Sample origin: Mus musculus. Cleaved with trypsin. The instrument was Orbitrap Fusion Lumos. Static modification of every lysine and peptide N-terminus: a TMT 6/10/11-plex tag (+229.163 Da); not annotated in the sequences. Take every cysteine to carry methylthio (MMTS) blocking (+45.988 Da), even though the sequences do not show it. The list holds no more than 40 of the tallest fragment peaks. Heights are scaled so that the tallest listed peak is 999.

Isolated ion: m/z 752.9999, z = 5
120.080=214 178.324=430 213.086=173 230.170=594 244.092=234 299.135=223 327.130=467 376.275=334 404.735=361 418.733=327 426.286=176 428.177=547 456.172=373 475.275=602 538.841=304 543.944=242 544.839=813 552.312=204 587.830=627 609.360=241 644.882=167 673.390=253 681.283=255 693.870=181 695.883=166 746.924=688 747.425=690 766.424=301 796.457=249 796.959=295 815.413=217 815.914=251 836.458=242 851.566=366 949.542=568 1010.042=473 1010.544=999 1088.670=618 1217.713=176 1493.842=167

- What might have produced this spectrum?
  RVS[Phospho]AILPGAPDNELPSNEVFQEPEEKK
How sure: 0.99

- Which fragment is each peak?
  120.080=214 [imm. F] 178.324=430 [?] 213.086=173 [int(PD)] 230.170=594 [cleaved tag] 244.092=234 [int(NE)] 299.135=223 [int(PSN)] 327.130=467 [int(PDN)] 376.275=334 [y1] 404.735=361 [?] 418.733=327 [b5++] 426.286=176 [b6-H3PO4++] 428.177=547 [int(PSNE)] 456.172=373 [int(PDNE)] 475.275=602 [b6++] 538.841=304 [b9-H3PO4++] 543.944=242 [?] 544.839=813 [y5++] 552.312=204 [b8++] 587.830=627 [b9++] 609.360=241 [y6++] 644.882=167 [b11-H3PO4++] 673.390=253 [y7++] 681.283=255 [?] 693.870=181 [b11++] 695.883=166 [?] 746.924=688 [y8++] 747.425=690 [y8++ M+1] 766.424=301 [b13-H3PO4++] 796.457=249 [y9++] 796.959=295 [y9++ M+1] 815.413=217 [b13++] 815.914=251 [b13++ M+1] 836.458=242 [b5] 851.566=366 [b6-H3PO4] 949.542=568 [b6] 1010.042=473 [y13++] 1010.544=999 [y13++ M+1] 1088.670=618 [y5] 1217.713=176 [y6] 1493.842=167 [?]